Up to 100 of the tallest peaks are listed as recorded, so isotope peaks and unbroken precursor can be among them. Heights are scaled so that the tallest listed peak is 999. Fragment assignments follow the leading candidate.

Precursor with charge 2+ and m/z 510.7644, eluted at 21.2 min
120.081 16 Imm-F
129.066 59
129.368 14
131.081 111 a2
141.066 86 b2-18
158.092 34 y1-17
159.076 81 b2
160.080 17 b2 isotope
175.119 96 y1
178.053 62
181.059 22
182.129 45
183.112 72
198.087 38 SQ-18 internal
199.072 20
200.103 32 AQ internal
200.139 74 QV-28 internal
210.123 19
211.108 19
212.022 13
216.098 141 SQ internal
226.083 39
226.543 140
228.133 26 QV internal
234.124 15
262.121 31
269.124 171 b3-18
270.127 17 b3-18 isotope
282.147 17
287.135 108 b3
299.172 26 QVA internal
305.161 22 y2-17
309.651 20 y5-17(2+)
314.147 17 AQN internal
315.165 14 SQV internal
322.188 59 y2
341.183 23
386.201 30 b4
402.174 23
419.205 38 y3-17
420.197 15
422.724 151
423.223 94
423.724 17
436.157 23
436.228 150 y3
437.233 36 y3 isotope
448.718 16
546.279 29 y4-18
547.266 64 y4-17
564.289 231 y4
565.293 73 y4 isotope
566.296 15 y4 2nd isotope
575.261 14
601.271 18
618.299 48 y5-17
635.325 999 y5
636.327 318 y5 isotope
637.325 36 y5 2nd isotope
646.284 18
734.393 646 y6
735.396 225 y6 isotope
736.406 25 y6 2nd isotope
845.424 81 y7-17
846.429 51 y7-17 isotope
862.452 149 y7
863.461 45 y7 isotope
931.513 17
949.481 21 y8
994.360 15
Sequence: ASQVAQNFR (0.99)
Mods: none | Theoretical neutral mass: 1019.5148 Da | Intensity explained: 81% | Cleavages seen: 8 of 8 | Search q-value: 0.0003 | Protein match: Prepilin-type N-terminal cleavage/methylation domain-containing protein (Ferpe_0619, H9UB55)

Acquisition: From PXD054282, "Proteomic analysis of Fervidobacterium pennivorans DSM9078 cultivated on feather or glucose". Organism(s): Fervidobacterium pennivorans DSM 9078. Experimental condition: strain: DSM 9078; genome: CP003260. Protein digestion was performed with trypsin. Tandem mass spectra were obtained on Orbitrap Exploris 480.